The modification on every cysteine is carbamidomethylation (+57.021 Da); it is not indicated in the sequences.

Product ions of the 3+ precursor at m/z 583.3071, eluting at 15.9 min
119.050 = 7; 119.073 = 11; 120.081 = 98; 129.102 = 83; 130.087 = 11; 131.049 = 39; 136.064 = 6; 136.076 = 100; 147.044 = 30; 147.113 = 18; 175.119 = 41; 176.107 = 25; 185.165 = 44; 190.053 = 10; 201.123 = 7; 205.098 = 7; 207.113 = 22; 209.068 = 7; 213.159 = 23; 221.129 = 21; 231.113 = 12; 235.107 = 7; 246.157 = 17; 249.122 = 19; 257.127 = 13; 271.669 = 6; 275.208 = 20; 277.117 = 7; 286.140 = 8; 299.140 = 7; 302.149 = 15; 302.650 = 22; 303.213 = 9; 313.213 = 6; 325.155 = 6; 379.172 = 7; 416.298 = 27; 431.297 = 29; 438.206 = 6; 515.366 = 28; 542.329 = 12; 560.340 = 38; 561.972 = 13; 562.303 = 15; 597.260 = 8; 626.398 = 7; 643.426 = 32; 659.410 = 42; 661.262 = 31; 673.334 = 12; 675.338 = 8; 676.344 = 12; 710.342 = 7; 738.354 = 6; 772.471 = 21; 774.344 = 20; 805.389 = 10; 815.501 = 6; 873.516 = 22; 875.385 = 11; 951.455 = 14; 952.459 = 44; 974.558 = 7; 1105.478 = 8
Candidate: [+42.0106]-M[+15.9949]DRAELTTEQVLKR
Probability: 99%
Calculated mass: 1746.8934 Da
Explained intensity: 25%
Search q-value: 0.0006
Protein's organism: Brachypodium distachyon
Annotation: 175.119 -> y1, 190.053 -> b1, 303.213 -> y2, 416.298 -> y3, 515.366 -> y4, 561.972 -> p-CH4SO 3+, 562.303 -> p-CH4SO 3+ M+1, 597.260 -> b5-CH4SO, 626.398 -> y5-NH3, 643.426 -> y5, 661.262 -> b5, 710.342 -> b6-CH4SO, 772.471 -> y6, 774.344 -> b6, 873.516 -> y7, 875.385 -> b7, 974.558 -> y8, 1105.478 -> b9

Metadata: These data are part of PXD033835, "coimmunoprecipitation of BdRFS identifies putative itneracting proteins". The sample comes from Brachypodium distachyon. Proteins were cut into peptides with trypsin. Mass spectrometer: Q Exactive HF. Fragmentation method: HCD.